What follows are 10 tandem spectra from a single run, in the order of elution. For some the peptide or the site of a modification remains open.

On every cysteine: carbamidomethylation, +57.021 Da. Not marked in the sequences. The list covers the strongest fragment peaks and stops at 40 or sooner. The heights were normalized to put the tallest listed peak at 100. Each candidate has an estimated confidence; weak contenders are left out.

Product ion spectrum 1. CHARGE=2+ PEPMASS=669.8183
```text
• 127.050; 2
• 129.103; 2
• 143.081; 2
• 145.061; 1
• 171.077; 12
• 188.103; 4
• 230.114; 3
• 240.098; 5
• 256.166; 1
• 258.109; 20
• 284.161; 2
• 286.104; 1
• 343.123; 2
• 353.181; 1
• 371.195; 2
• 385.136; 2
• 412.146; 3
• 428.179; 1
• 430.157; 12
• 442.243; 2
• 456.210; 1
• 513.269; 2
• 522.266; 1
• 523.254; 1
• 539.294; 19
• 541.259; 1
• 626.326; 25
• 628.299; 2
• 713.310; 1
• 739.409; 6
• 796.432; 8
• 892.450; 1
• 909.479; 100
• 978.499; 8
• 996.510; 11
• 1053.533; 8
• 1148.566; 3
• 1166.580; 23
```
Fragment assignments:
442.243: y4
539.294: y5 +P
626.326: y6 +S
739.409: y7 +I
796.432: y8 +G
909.479: y9 +P(ox)
996.510: y10 +S
1053.533: y11 +G
1166.580: y12 +P(ox)
286.104: b3 +GDP(ox)
343.123: b4 +G
430.157: b5 +S
713.310: b8 +P(ox)GI
522.266: y5-NH3
892.450: y9-NH3
978.499: y10-H2O
1148.566: y12-H2O
412.146: b5-H2O
145.061: a2
258.109: a3
143.081: int. P(ox)G-CO
171.077: int. P(ox)G
284.161: int. P(ox)GI
371.195: int. SP(ox)GI
428.179: int. P(ox)GSP(ox)G
541.259: int. P(ox)GSP(ox)GI
Top hit: GDP(ox)GSP(ox)GISPP(ox)GPR
Conf.: 0.70

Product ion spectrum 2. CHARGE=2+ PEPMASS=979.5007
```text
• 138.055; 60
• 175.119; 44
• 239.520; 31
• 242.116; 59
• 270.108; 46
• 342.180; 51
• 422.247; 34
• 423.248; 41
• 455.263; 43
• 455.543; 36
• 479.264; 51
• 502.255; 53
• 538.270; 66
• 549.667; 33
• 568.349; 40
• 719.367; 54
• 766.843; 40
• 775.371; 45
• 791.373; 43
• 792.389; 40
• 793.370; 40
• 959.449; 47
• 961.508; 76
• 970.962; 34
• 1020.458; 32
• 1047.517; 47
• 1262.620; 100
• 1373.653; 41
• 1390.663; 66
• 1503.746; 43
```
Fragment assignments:
719.367: y7
1047.517: y10 +AQQ(deam)
1262.620: y12 +SQ
1390.663: y13 +Q
1503.746: y14 +L
342.180: b4
455.263: b5 +L
568.349: b6 +L
959.449: y9-NH3
1373.653: y13-NH3
Top hit: AAAQLLQSQAQQ(deam)SGAQQTK
Conf.: 0.75
Lower-ranked matches: AAAQLLQSQAQ(deam)QSGAQQTK - 0.10
Localization is not certain.

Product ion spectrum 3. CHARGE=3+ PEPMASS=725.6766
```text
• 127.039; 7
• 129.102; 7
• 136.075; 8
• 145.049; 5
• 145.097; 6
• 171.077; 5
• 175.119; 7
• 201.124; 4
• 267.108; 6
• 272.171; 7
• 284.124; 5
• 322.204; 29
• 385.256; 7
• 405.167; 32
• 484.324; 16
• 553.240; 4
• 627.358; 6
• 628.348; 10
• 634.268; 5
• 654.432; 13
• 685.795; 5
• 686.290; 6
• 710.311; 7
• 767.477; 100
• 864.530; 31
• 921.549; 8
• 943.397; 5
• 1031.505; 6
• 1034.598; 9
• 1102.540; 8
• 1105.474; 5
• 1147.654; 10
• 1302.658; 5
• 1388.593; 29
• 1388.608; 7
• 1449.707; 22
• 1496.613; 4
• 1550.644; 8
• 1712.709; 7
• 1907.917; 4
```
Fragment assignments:
175.119: y1 +R
628.348: y5
1031.505: y8 +CDK
1102.540: y9 +A
1302.658: y11 +SI
267.108: b2 +HE
710.311: b6
943.397: b8-NH3
136.075: Imm-Y
Top hit: HESENLYSIACDKPQ(deam)QVR
Conf.: 0.45
Lower-ranked matches: HESENLYSIACDKPQQ(deam)VR - 0.40
Localization is not certain.

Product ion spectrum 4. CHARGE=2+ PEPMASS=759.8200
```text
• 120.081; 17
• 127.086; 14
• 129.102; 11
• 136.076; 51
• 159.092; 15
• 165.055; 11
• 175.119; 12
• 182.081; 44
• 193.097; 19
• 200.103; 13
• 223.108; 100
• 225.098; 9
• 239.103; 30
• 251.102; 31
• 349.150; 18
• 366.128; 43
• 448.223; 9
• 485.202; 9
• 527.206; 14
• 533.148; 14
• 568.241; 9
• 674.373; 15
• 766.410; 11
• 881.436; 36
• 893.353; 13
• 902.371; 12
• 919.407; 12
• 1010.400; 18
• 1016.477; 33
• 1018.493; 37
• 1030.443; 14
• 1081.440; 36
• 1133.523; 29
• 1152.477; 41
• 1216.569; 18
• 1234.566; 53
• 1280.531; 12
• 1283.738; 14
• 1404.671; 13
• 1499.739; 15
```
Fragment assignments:
182.081: y1 +Y
239.103: y2 +G
893.353: y8
251.102: b2 +SY
366.128: b3 +D
1010.400: b8
1081.440: b9 +A
1152.477: b10 +A
1280.531: b11 +Q
349.150: y3-H2O
223.108: a2
200.103: int. AQ
225.098: int. SH
120.081: Imm-F
136.076: Imm-Y
Top hit: SYDFISHCAAQGY
Conf.: 0.99

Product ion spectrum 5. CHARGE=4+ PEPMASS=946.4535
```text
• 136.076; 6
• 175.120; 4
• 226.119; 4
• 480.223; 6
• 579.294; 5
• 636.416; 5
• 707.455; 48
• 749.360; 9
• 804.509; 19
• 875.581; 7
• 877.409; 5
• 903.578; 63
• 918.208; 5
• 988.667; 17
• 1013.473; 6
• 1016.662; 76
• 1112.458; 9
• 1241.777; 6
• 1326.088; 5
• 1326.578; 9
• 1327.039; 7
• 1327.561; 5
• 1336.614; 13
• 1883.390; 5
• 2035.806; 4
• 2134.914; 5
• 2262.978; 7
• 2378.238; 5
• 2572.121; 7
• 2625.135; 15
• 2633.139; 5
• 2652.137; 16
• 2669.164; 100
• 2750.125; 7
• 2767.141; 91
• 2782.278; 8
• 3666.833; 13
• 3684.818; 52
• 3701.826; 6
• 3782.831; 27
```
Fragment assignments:
175.120: y1 +R
480.223: y4 +SSM
579.294: y5 +V
1112.458: y9
2035.806: y17
2767.141: y24
636.416: b6
707.455: b7 +A
804.509: b8 +P
903.578: b9 +V
1016.662: b10 +L
1241.777: b13 +PGA
749.360: y7-H3PO4
877.409: y8-H3PO4
2572.121: y23-H3PO4
1327.039: y23-NH3++
2669.164: y24-H3PO4
2750.125: y24-NH3
2782.278: y25-H3PO4
875.581: a9
988.667: a10
226.119: int. PGA
136.076: Imm-Y
Top hit: RPGIIVAPVLPGAYQQSHSQGYGYMHQTS(ph)VSSMR
Conf.: 0.80
Lower-ranked matches: RPGIIVAPVLPGAYQQSHSQGYGYMHQT(ph)SVSSMR - 0.05
Localization is not certain.

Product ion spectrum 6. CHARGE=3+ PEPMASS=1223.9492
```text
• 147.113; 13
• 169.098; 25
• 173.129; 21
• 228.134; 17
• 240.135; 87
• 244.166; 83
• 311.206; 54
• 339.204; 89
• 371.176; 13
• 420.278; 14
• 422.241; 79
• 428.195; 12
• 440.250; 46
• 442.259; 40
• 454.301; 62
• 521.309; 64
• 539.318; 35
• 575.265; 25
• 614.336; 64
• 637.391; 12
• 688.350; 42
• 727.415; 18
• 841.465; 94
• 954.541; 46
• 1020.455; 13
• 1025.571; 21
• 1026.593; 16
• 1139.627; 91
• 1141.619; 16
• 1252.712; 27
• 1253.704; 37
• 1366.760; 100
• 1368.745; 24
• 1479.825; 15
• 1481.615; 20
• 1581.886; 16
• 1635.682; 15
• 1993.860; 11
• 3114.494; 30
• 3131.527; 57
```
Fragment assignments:
147.113: y1 +K
244.166: y2 +P
454.301: y4 +PL
614.336: y5 +C
727.415: y6 +L
841.465: y7 +N
954.541: y8 +I
1025.571: y9 +A
1139.627: y10 +N
1252.712: y11 +L
1366.760: y12 +N
1479.825: y13 +L
3131.527: y29
440.250: b5
539.318: b6 +V
3114.494: y29-NH3
422.241: b5-H2O
521.309: b6-H2O
173.129: a2
169.098: int. PA
228.134: int. LN
240.135: int. PAA
339.204: int. VPAA
371.176: int. LCP
428.195: int. PGIC
575.265: int. PGICF
688.350: int. PGICFL
Top hit: TVPAAVPGICFLSGGMSEEDATLNLNAINLCPLPK
Conf.: 0.90

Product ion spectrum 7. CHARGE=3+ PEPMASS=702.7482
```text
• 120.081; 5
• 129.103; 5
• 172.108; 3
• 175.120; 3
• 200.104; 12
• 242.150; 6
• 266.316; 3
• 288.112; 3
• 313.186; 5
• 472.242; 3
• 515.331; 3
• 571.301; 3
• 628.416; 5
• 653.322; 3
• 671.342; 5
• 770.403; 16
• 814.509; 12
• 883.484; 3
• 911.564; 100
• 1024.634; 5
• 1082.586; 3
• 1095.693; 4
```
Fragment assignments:
175.120: y1 +R
515.331: y4 +INI
628.416: y5 +L
814.509: y7 +SV
911.564: y8 +P
1095.693: y10 +AL
200.104: b2 +AQ
671.342: b7
770.403: b8 +V
883.484: b9 +I
1082.586: b11 +QA
653.322: b7-H2O
172.108: a2
242.150: int. IQ
313.186: int. IQA
Top hit: AQASAQ(deam)LVIQALPSVLINIR
Conf.: 0.85

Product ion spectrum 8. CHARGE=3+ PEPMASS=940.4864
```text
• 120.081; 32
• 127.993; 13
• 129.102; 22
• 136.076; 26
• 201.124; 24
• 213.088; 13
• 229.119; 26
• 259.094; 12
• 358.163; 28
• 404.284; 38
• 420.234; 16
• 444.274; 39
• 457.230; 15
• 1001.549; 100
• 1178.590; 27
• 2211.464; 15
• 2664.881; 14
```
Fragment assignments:
1001.549: y9
229.119: b2 +N(deam)L
358.163: b3 +E
457.230: b4 +V
129.102: y1-H2O
201.124: a2
259.094: int. EE
120.081: Imm-F
Top hit: N(deam)LEVLNFFNNQIEELPTQISSLQK
Conf.: 0.60

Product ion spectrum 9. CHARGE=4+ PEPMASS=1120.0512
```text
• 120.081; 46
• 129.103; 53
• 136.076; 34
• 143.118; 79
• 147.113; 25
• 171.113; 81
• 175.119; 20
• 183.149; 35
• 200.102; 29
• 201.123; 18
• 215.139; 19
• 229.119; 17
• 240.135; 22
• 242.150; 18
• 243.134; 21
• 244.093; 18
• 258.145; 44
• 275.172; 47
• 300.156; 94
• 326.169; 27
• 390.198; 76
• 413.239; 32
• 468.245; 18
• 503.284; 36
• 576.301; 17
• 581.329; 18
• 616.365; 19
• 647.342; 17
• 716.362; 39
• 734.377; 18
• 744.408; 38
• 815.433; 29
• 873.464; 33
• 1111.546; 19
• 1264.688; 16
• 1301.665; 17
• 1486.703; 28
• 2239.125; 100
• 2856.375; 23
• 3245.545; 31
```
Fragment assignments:
147.113: y1 +K
275.172: y2 +Q
390.198: y3 +D
503.284: y4 +I
616.365: y5 +L
873.464: y7 +EQ
1301.665: y11
3245.545: y28
171.113: b2 +AV
300.156: b3 +E
413.239: b4 +I
576.301: b5 +Y
647.342: b6 +A
734.377: b7 +S
129.103: y1-H2O
258.145: y2-NH3
2856.375: y25-CH4SO
716.362: b7-H2O
815.433: b8-H2O
143.118: a2
200.102: int. AQ
201.123: int. LS
215.139: int. TL
229.119: int. VE
242.150: int. QL
243.134: int. EI
244.093: int. EN
326.169: int. PLD
136.076: Imm-Y
Top hit: AVEIYASVAQLSPLDSETLENEANNIKM(ox)EAEN(deam)LEQLIDQK
Conf.: 0.55
Lower-ranked matches: AVEIYASVAQLSP(ox)LDSETLENEANNIKMEAEN(deam)LEQLIDQK - 0.20
Localization is not certain.

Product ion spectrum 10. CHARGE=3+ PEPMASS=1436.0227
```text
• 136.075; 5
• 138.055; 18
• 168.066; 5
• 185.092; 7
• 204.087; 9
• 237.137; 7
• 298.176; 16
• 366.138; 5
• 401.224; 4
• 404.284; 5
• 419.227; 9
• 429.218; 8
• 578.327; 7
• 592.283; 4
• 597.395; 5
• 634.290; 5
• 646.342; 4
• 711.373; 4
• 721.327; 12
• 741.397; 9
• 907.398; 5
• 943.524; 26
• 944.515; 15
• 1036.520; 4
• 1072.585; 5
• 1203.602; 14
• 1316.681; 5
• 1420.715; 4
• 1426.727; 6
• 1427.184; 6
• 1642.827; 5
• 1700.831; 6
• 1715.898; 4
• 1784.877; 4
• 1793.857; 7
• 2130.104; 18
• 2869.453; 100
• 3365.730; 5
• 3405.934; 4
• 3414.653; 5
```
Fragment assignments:
419.227: y4
646.342: y6 +QV
943.524: y9 +PSL
1203.602: y11 +MQ(deam)
1316.681: y12 +L
1642.827: y14 +YY
185.092: b2 +SP
298.176: b3 +L
429.218: b4 +M
592.283: b5 +Y
721.327: b6 +E
907.398: b7 +W
401.224: a4
634.290: int. PLMYE
136.075: Imm-Y
Top hit: SPLMYEWYQEYYVGAAHGLAGIYYYLMQ(deam)PSLQVSQGK at M+1
Conf.: 0.85
Lower-ranked matches: SPLMYEWYQEYYVGAAHGLAGIYYYLMQPSLQ(deam)VSQGK at M+1 - 0.05

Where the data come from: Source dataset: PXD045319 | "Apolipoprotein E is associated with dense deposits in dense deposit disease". The sample is from Homo sapiens. FFPE kidney sections; glomeruli laser-microdissected, heat-extracted in Tris/zwittergent, reduced (TCEP), alkylated, trypsin/LysC digested; nanoLC C18 80-min gradient, DDA on Orbitrap Exploris 480 or Q Exactive HF. Experimental condition: material: laser-microdissected glomeruli (FFPE kidney biopsy). Digestion was done with trypsin.